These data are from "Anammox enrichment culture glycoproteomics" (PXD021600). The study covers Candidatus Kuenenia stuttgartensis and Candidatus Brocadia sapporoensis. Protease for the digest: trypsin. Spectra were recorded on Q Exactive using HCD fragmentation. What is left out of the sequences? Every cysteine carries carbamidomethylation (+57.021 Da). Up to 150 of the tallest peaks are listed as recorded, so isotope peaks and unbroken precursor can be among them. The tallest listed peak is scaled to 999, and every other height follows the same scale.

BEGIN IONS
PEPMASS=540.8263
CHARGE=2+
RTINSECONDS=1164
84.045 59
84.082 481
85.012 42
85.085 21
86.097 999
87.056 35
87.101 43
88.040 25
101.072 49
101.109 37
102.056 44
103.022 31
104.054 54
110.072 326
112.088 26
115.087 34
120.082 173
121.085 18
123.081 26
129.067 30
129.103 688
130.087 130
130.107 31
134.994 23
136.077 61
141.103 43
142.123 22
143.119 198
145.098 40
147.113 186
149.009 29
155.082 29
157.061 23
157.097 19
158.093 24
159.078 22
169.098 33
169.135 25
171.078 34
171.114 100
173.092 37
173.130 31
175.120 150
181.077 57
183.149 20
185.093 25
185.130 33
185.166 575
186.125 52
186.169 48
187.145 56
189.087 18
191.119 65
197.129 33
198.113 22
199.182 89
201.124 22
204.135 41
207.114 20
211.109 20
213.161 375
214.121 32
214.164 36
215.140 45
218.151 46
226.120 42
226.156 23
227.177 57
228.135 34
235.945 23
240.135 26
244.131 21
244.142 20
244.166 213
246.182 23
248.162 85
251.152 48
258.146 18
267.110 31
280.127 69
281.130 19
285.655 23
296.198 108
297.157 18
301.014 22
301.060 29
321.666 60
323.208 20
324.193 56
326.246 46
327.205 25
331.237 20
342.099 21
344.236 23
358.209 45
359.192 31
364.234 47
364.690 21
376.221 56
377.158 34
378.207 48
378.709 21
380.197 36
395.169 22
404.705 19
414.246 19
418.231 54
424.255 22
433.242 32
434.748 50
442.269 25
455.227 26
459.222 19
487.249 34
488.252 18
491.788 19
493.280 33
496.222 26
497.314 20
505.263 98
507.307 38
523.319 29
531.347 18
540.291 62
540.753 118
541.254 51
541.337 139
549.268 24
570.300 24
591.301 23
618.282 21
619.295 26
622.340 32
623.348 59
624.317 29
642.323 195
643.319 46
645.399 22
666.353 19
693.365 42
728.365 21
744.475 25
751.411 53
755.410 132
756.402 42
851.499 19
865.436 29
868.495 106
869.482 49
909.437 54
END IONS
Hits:
* VIILHEQTK (0.99)
Precursor mass error: +3.8 ppm
Matched intensity: 57%
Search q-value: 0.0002
Ions assigned: 84.045 [E-H2O immonium], 84.082 [K-NH3 immonium], 85.085 [K-NH3 immonium isotope], 86.097 [L/I immonium], 87.101 [L/I immonium isotope], 101.072 [Q immonium], 101.109 [K immonium], 102.056 [E immonium], 110.072 [H immonium], 129.103 [y1-H2O+], 130.087 [y1-NH3+], 130.107 [y1-H2O+ isotope], 147.113 [y1+], 185.166 [a2+], 186.169 [a2+ isotope], 199.182 [internal II-CO], 213.161 [b2+], 214.164 [b2+ isotope], 227.177 [internal II], 244.131 [y4-H2O++], 248.162 [y2+], 251.152 [internal LH], 267.110 [internal HE], 321.666 [y5++], 326.246 [b3+], 358.209 [y3-H2O+], 359.192 [y3-NH3+], 364.234 [internal ILH], 376.221 [y3+], 377.158 [internal HEQ-H2O], 378.207 [y6++], 378.709 [y6++ isotope], 380.197 [internal LHE], 395.169 [internal HEQ], 434.748 [y7++], 487.249 [y4-H2O+], 488.252 [y4-H2O+ isotope], 493.280 [internal ILHE], 505.263 [y4+], 624.317 [y5-H2O+], 642.323 [y5+], 755.410 [y6+], 868.495 [y7+]